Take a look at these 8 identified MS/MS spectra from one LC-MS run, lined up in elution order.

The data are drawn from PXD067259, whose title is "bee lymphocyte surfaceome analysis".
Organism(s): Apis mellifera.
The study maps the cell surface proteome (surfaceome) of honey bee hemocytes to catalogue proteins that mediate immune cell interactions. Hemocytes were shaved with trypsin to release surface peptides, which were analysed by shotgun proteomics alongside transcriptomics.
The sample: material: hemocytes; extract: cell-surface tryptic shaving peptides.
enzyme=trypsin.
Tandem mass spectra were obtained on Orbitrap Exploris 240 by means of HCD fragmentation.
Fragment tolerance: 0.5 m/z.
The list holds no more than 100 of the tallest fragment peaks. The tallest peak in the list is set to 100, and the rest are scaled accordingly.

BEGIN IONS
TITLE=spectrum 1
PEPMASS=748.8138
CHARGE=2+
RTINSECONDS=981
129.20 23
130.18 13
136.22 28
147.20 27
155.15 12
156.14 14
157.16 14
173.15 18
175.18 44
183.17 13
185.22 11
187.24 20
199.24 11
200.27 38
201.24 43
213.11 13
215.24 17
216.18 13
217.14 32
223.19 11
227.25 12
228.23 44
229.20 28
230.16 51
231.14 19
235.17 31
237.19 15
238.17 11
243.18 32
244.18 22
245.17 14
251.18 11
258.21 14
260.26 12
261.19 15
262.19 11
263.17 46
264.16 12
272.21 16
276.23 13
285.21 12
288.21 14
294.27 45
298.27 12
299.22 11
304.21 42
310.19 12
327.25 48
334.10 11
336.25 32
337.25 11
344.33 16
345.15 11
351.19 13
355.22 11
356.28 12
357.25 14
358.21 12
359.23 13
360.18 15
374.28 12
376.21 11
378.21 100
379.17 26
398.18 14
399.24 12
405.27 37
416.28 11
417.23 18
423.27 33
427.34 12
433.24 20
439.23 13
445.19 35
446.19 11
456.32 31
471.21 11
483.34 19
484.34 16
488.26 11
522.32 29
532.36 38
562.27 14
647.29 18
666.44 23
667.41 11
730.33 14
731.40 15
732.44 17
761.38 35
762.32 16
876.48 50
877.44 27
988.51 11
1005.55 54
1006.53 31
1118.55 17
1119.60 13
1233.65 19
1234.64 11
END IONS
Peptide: FDDLEDNDVEER as its M+1 isotope
ID confidence: secure, 99%
Calculated mass: 1494.6110 Da
Ions assigned: 157.16 y1-H2O | 175.18 y1 | 235.17 a2 | 263.17 b2 | 304.21 y2 | 360.18 b3-H2O | 378.21 b3 | 379.17 b3 isotope | 416.28 y3-NH3 | 433.24 y3 | 532.36 y4 | 647.29 y5 | 761.38 y6 | 762.32 y6 isotope | 876.48 y7 | 877.44 y7 isotope | 1005.55 y8 | 1006.53 y8 isotope | 1118.55 y9 | 1119.60 y9 isotope | 1233.65 y10 | 1234.64 y10 isotope

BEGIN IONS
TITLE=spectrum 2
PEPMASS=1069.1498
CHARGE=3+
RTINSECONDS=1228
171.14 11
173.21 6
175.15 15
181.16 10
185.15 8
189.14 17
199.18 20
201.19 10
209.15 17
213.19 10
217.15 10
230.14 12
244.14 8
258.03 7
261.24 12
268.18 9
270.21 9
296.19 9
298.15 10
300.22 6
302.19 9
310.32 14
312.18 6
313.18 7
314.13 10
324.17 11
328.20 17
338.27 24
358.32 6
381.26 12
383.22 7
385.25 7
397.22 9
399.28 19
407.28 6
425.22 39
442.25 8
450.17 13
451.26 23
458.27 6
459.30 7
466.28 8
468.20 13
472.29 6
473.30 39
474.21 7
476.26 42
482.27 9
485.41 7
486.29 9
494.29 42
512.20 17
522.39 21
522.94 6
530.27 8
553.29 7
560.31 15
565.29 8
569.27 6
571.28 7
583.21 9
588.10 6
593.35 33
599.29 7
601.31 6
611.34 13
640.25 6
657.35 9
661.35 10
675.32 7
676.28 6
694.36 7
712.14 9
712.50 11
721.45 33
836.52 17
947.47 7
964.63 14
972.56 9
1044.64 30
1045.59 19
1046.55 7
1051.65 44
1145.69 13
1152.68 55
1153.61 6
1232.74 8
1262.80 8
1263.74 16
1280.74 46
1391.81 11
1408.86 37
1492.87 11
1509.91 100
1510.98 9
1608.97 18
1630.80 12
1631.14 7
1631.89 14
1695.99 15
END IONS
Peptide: QESGGESPAETAEVTTPTEASTPNTATSPDNK as its M+1 isotope
ID confidence: probable, 90%
Calculated mass: 3203.4226 Da
Ions assigned: 230.14 a2 or b5++ | 244.14 y2-NH3 | 258.03 b2 | 261.24 y2 | 328.20 b3-NH3 | 338.27 b7++ | 358.32 y3-H2O | 385.25 b4-NH3 | 442.25 b5-NH3 | 459.30 b5 | 473.30 y4 | 522.94 y10++ | 560.31 y5 | 571.28 b6-NH3 | 588.10 b6 | 657.35 b7-H2O | 661.35 y6 | 675.32 b7 | 836.52 b17++ | 947.47 y9 | 972.56 b10 | 1044.64 y10 | 1045.59 y10 isotope | 1145.69 y11 | 1232.74 y12 | 1263.74 b26-H2O++ | 1630.80 y16

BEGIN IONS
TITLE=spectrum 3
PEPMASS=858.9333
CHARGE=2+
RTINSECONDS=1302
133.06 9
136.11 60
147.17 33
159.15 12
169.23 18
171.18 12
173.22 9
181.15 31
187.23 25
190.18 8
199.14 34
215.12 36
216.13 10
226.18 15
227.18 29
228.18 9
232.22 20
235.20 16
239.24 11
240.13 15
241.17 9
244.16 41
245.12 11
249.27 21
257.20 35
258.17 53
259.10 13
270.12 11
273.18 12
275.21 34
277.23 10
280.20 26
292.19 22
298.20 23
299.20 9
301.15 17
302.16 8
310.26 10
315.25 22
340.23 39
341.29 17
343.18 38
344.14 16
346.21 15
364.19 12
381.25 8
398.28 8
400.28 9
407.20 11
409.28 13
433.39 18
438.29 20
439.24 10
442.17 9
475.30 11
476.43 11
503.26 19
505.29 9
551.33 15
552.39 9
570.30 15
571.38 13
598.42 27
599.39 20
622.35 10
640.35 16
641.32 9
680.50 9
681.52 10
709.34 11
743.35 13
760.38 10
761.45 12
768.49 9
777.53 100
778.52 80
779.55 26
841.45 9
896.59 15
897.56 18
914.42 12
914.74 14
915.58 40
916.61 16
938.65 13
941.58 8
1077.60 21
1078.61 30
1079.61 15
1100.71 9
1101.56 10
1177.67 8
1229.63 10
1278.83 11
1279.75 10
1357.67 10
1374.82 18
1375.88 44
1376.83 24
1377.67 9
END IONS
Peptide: VDQPTVYHPELYQK
ID confidence: secure, 99%
Calculated mass: 1715.8519 Da
Precursor error: +0.1 ppm
Ions assigned: 136.11 immonium Y | 147.17 y1 | 187.23 a2 | 215.12 b2 | 257.20 y2-H2O | 258.17 y2-NH3 | 275.21 y2 | 315.25 a3 | 343.18 b3 | 438.29 y3 | 551.33 y4 | 622.35 b6-H2O | 640.35 b6 | 680.50 y5 | 760.38 y6-NH3 | 777.53 y6 | 914.42 y7 | 1077.60 y8 | 1357.67 y11-NH3 | 1374.82 y11

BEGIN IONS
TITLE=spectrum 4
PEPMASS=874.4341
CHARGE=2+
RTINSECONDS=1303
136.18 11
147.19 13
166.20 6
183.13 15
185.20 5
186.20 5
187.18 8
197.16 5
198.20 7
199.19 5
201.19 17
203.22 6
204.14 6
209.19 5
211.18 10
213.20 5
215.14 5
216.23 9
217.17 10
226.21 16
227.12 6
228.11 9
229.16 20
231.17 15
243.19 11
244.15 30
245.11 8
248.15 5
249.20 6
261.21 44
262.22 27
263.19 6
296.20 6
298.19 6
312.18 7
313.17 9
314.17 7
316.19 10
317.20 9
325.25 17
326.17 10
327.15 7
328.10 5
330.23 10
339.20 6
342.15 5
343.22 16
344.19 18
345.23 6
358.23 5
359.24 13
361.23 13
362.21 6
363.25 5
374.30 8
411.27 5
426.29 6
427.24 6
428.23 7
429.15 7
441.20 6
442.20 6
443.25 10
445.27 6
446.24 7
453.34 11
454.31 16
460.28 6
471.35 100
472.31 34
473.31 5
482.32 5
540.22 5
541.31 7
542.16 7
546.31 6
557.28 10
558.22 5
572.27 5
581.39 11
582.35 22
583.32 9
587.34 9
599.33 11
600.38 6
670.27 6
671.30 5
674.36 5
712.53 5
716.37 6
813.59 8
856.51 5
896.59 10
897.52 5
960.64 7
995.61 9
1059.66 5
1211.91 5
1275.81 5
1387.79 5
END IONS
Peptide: IDDQSEVM(ox)TIQPINK as its M+1 isotope
ID confidence: secure, 99%
Calculated mass: 1745.8506 Da
Ions assigned: 147.19 y1 | 201.19 a2 | 211.18 b2-H2O | 229.16 b2 | 243.19 y2-H2O | 244.15 y2-NH3 | 261.21 y2 | 316.19 a3 | 344.19 b3 | 374.30 y3 | 453.34 y4-H2O | 454.31 y4-NH3 or b4-H2O | 471.35 y4 | 541.31 b5-H2O | 542.16 b5-NH3 | 581.39 y5-H2O | 582.35 y5-NH3 | 583.32 y5-NH3 isotope | 599.33 y5 | 600.38 y5 isotope | 670.27 b6-H2O | 712.53 y6 | 813.59 y7 | 960.64 y8 | 1059.66 y9 | 1275.81 y11

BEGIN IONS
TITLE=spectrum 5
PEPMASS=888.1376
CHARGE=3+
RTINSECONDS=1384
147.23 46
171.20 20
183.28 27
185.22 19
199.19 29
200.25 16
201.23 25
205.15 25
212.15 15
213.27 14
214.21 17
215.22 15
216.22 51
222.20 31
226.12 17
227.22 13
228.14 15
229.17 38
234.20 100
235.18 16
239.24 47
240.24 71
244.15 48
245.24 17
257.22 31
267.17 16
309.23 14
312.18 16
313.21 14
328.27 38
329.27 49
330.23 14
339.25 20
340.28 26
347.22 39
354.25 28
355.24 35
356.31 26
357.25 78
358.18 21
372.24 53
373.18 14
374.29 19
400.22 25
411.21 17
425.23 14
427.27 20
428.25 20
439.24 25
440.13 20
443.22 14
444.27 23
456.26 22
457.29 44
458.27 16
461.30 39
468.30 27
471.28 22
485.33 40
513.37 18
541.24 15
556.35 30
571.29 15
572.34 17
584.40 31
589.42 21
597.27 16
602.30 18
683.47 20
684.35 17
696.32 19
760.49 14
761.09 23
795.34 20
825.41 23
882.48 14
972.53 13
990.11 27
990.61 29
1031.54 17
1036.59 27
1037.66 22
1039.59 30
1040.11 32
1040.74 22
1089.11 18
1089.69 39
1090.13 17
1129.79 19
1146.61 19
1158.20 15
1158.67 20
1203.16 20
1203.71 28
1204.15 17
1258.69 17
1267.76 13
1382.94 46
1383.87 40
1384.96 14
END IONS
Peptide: KQDIVVNTDEHPRPQTTLQNLSK as its M+1 isotope
ID confidence: secure, 98%
Calculated mass: 2660.3882 Da
Ions assigned: 147.23 y1 | 216.22 y2-H2O | 229.17 a2 | 234.20 y2 | 239.24 b2-H2O | 257.22 b2 | 329.27 y3-H2O | 347.22 y3 | 354.25 b3-H2O | 355.24 b3-NH3 | 372.24 b3 | 373.18 b3 isotope | 444.27 y4-NH3 | 461.30 y4 | 468.30 b4-NH3 | 485.33 b4 | 584.40 b5 | 589.42 y5 | 683.47 b6 | 760.49 y13++ | 882.48 y15++ | 990.11 y17++ | 1039.59 y18++ | 1089.11 y19++ | 1129.79 y10 | 1158.20 b20++ | 1203.16 y21++ | 1382.94 y12 | 1383.87 y12 isotope

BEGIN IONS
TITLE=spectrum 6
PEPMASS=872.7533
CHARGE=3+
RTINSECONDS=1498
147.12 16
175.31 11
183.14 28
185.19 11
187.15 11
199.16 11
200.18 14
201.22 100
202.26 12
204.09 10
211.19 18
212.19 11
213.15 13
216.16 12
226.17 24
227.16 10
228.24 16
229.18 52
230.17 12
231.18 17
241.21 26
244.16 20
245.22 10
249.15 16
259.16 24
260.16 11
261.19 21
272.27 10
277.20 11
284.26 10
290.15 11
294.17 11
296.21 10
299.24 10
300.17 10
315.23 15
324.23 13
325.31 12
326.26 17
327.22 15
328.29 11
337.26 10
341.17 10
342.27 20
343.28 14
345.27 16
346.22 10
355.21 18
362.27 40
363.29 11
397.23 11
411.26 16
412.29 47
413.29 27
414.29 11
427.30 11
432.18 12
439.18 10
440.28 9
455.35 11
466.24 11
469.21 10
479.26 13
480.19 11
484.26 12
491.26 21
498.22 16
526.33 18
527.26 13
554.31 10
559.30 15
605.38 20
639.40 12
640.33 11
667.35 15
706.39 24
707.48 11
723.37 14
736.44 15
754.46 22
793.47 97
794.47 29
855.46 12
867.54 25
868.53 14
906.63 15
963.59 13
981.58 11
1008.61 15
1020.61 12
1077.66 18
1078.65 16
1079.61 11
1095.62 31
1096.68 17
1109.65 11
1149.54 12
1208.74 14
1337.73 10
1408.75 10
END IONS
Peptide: EVISSTHINNIEEENISTNETNK as its M+1 isotope
ID confidence: secure, 99%
Calculated mass: 2614.2358 Da
Ions assigned: 147.12 y1 | 201.22 a2 | 211.19 b2-H2O | 229.18 b2 | 244.16 y2-NH3 | 261.19 y2 | 324.23 b3-H2O | 342.27 b3 | 345.27 y3-NH3 | 362.27 y3 | 363.29 y3 isotope | 411.26 b4-H2O | 491.26 y4 | 605.38 y5 | 706.39 y6 | 707.48 y6 isotope | 736.44 b7-H2O | 754.46 b7 | 793.47 y7 | 794.47 y7 isotope | 855.46 b15++ | 867.54 b8 | 868.53 b8 isotope | 906.63 y8 | 963.59 b9-H2O | 981.58 b9 | 1020.61 y9 | 1095.62 b10 | 1096.68 b10 isotope | 1149.54 y10 | 1208.74 b11 | 1337.73 b12

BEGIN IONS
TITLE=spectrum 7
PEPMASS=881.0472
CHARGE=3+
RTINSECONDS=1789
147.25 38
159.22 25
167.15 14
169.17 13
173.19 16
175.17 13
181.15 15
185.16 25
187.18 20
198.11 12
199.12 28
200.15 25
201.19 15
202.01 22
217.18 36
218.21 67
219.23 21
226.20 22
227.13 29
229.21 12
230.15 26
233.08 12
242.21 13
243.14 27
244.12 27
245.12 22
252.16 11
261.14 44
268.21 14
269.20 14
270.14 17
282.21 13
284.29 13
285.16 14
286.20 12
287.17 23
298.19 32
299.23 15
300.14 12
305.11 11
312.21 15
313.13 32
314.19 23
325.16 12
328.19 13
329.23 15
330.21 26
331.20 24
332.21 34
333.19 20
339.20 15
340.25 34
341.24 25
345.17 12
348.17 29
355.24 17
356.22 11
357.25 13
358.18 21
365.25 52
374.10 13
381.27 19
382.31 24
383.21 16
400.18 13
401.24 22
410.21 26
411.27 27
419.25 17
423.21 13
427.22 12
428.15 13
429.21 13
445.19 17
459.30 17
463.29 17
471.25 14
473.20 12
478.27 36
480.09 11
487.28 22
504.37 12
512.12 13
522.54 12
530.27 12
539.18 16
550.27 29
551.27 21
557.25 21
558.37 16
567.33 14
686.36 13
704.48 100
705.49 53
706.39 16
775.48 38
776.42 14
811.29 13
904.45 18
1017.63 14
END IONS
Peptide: AGDNSEMESVEDEDDNKAPELFAK as its M+1 isotope
ID confidence: secure, 98%
Calculated mass: 2639.1181 Da
Ions assigned: 147.25 y1 | 218.21 y2 | 358.18 b4 | 365.25 y3 | 427.22 b5-H2O | 428.15 b5-NH3 | 445.19 b5 | 478.27 y4 | 557.25 b6-NH3 | 704.48 y6 | 705.49 y6 isotope | 775.48 y7 | 776.42 y7 isotope | 1017.63 y9

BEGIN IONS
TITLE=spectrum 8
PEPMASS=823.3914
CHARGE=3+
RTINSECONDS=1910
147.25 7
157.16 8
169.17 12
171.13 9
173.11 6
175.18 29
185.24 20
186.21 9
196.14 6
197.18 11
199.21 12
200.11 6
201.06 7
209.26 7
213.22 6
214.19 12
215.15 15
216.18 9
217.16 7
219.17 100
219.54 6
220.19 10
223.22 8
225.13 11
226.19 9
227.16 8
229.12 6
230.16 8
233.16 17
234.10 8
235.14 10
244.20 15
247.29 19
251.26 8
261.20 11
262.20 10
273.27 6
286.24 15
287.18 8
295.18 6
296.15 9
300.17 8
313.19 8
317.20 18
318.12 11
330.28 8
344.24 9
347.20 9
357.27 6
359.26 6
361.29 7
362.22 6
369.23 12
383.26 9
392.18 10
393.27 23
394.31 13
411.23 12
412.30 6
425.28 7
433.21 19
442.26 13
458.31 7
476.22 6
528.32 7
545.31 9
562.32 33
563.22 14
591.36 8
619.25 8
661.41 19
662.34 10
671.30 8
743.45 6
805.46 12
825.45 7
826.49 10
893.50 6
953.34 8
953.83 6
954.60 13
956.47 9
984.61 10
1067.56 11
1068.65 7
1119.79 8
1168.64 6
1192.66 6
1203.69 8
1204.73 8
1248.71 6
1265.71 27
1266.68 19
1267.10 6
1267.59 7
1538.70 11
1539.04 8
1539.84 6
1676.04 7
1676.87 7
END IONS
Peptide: FVDGLM(ox)IHSGEPTNEYVNTATR as its M+1 isotope
ID confidence: secure, 99%
Calculated mass: 2466.1485 Da
Ions assigned: 157.16 y1-H2O | 175.18 y1 | 219.17 a2 | 229.12 b2-H2O | 247.29 b2 | 330.28 y3-NH3 | 344.24 b3-H2O | 347.20 y3 | 545.31 y5-NH3 | 562.32 y5 | 563.22 y5 isotope | 661.41 y6 | 662.34 y6 isotope | 953.34 b17++ or y8 | 1067.56 y9 | 1068.65 y9 isotope | 1168.64 y10 | 1265.71 y11 | 1266.68 y11 isotope | 1538.70 y14